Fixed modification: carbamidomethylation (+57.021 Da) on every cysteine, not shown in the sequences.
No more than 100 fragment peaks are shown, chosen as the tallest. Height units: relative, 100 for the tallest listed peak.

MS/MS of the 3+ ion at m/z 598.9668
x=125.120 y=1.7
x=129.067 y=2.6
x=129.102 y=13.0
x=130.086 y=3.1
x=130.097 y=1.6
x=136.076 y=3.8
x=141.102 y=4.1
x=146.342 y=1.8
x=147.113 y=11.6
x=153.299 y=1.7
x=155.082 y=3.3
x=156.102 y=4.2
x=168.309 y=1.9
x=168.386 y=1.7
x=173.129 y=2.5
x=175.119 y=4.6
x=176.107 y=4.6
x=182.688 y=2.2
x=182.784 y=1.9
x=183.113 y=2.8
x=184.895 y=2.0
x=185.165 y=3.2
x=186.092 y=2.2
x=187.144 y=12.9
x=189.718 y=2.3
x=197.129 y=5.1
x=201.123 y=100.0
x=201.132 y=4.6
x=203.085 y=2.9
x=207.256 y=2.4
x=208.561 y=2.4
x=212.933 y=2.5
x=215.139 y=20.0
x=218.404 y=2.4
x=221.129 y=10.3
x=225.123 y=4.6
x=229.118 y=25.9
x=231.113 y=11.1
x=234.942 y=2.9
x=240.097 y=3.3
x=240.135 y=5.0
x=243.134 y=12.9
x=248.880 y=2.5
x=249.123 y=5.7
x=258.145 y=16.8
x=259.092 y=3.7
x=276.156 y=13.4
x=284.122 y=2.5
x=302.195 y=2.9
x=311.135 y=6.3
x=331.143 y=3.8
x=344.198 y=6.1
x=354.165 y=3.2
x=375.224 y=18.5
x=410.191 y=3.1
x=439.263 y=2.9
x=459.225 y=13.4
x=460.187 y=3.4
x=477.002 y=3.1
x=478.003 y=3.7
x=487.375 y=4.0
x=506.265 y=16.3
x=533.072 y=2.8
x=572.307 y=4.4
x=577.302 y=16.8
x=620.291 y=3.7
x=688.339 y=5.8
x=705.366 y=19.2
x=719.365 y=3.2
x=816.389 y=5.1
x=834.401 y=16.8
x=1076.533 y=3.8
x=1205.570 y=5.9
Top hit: DIFTLEELEQAMVEK
Posterior probability: 0.99
Chemical formula: C79H127N17O28S | Share of listed intensity explained: 76% | Order taken from the database: D1-I2, F3-L5, E7-L8
Fragment ions: 129.102 y1-H2O | 130.086 y1-NH3 | 147.113 y1 | 187.144 internal-TL-CO | 197.129 internal-TL-H2O | 201.123 a2 | 203.085 internal-AM | 215.139 internal-TL | 221.129 internal-FT-CO | 225.123 internal-LE-H2O | 229.118 b2 | 231.113 internal-FT-H2O | 243.134 internal-LE | 249.123 internal-FT | 258.145 y2-H2O | 259.092 internal-EE | 276.156 y2 | 331.143 internal-QAM | 375.224 y3 | 459.225 b4-H2O | 460.187 internal-EQAM | 506.265 y4 | 572.307 b5-H2O | 577.302 y5 | 688.339 y6-NH3 | 705.366 y6 | 719.365 b6 | 816.389 y7-H2O | 834.401 y7 | 1076.533 y9 | 1205.570 y10

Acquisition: Sample details: organism: SEM1b microbial consortium (Ruminiclostridium thermocellum, Coprothermobacter proteolyticus, Methanothermobacter thermautotrophicus and others); material: cells from culture; medium: spruce cellulose medium; time: 13 h. Proteins were subjected to digestion with trypsin. Instrument: Q Exactive, HCD.